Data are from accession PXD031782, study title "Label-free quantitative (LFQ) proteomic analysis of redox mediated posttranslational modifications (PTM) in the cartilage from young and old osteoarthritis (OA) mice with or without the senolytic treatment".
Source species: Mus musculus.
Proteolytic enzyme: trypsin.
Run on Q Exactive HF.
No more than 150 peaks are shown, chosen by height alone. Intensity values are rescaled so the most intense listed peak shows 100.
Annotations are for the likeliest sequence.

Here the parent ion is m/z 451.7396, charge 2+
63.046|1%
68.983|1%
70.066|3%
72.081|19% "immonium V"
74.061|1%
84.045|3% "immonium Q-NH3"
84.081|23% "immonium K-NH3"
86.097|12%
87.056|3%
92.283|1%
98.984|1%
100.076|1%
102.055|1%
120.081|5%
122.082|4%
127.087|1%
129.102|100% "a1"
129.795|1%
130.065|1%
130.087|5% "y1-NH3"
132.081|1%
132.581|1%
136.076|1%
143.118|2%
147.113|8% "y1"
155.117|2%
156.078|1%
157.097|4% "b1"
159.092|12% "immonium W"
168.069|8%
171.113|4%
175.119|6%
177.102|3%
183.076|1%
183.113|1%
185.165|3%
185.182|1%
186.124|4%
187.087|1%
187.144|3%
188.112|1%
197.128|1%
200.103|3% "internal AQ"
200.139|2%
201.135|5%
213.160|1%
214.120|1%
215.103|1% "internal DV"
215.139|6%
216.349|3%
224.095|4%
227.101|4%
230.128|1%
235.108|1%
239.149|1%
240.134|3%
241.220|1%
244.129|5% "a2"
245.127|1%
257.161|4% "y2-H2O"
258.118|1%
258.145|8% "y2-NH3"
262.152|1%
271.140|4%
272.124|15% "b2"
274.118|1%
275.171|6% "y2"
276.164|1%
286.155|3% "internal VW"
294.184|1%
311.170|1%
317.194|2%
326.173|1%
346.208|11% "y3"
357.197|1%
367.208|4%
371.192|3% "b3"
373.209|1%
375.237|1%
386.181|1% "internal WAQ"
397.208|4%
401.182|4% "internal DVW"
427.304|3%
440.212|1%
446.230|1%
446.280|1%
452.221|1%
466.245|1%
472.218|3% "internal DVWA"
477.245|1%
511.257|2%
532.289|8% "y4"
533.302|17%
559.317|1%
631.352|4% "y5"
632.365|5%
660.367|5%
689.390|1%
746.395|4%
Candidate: [Carbamidomethyl]-VDVWAQK
Estimated confidence: fairly confident
PTMs: carbamidomethylation on the N-terminus
Chemical formula: C41H63N11O12
Error: -1.2 ppm
Explained intensity: 59%
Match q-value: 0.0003